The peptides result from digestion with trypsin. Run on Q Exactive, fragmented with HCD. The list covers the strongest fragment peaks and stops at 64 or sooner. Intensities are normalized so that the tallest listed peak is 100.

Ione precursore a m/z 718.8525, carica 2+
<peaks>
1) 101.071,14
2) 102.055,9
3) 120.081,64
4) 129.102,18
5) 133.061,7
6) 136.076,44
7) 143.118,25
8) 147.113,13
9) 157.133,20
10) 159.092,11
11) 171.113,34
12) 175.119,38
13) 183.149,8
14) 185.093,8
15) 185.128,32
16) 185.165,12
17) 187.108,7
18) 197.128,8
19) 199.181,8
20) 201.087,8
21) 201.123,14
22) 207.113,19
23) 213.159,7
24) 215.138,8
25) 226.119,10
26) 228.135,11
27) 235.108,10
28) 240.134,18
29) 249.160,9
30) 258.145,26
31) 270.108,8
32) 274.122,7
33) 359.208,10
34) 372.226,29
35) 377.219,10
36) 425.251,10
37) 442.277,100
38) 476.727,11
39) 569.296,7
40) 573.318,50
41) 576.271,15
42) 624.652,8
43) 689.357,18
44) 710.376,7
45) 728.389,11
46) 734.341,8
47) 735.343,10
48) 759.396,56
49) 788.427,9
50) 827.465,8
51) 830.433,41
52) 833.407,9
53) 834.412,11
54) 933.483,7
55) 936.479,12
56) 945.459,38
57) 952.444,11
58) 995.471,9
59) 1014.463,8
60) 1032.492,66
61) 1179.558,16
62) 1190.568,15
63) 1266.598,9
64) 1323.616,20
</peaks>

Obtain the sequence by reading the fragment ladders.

With m/z 718.8525 and charge 2+, the precursor has a neutral mass of 1435.690 Da.

Beginning at water plus a proton (19.018), read the y ions from the C-terminus:
y1 175.119: +156.101 = R
y? 442.277: +267.158 = a gap, left open
y? 573.318: +131.041 = M
y? 759.396: +186.078 = W
y? 830.433: +71.037 = A
y? 945.459: +115.026 = D
y? 1032.492: +87.033 = S
y? 1179.558: +147.066 = F
y? 1266.598: +87.040 = S
y? 1323.616: +57.018 = G
Delta (MH+ - last y): 113.08 = L/I

Here is the b series, read from the N-terminus and starting from a proton (1.007):
b2 171.113: +170.106 = possibly A + V, or G + L/I (order not shown)
b3 258.145: +87.032 = S

Sequence with mass gaps: LGSFSDAWM(267.158 Da)R. Each L may be isoleucine.

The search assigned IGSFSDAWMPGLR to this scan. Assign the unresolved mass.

PGL accounts for the 267.158 gap (calc. 267.158).
Its calculated mass is 1435.692 Da, and the precursor gives 1435.690.

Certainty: 0.99
Interpreted peaks: [(442.277, "y_4+"), (1032.492, "y_9+"), (120.081, "Imm-F"), (759.396, "y_6+"), (573.318, "y_5+"), (830.433, "y_7+"), (945.459, "y_8+"), (175.119, "y_1+"), (171.113, "b_2+"), (258.145, "b_3+"), (143.118, "a_2+"), (1323.616, "y_12+"), (207.113, "int(SF-CO)"), (240.134, "b_3-H2O+"), (1179.558, "y_10+"), (159.092, "Imm-W"), (235.108, "int(SF)"), (425.251, "y_4-NH3+"), (1266.598, "y_11+")]